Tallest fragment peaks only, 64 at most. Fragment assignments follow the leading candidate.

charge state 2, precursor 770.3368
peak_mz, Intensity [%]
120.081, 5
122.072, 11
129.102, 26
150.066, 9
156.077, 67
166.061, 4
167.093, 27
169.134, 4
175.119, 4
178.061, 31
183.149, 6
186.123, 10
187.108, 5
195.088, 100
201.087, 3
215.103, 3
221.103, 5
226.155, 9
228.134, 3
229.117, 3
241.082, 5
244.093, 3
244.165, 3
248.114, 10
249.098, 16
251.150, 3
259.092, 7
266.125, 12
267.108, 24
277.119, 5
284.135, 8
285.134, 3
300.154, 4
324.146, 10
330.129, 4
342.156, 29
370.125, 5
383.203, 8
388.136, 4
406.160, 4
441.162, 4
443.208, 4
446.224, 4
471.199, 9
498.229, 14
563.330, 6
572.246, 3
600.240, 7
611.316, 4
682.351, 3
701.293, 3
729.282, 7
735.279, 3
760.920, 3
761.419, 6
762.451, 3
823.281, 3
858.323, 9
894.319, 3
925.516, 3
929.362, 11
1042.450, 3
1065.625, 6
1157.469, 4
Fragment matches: 156.077 (y1 +H), 284.135 (y2 +Q), 383.203 (y3 +V), 498.229 (y4 +D), 611.316 (y5 +I), 682.351 (y6 +A), 195.088 (b2 +GH), 342.156 (b3 +F), 471.199 (b4 +E), 600.240 (b5 +E), 729.282 (b6 +E), 858.323 (b7 +E), 929.362 (b8 +A), 1042.450 (b9 +I), 1157.469 (b10 +D), 266.125 (y2-H2O), 267.108 (y2-NH3), 324.146 (b3-H2O), 167.093 (a2), 572.246 (a5), 701.293 (a6), 187.108 (internal DV-CO), 201.087 (internal EA), 215.103 (internal DV), 228.134 (internal VQ), 229.117 (internal ID), 241.082 (internal EE-H2O), 259.092 (internal EE), 277.119 (internal FE), 285.134 (internal HF), 300.154 (internal AID), 330.129 (internal EEA), 370.125 (internal EEE-H2O), 388.136 (internal EEE), 406.160 (internal FEE), 120.081 (imm F)
Top candidate: GHFEEEEAIDVQH (confidence 99%)
Formula: C66H94N18O25
Error: -3.1 ppm
Bond coverage: 11 of 12
Observed mass: 1538.659 Da
Peptide ends: one end was not made by the enzyme

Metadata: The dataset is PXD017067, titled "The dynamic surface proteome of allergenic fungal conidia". The sample: organism: Alternaria alternata; material: resting conidia. Digestion was done with trypsin. Measured on Q Exactive.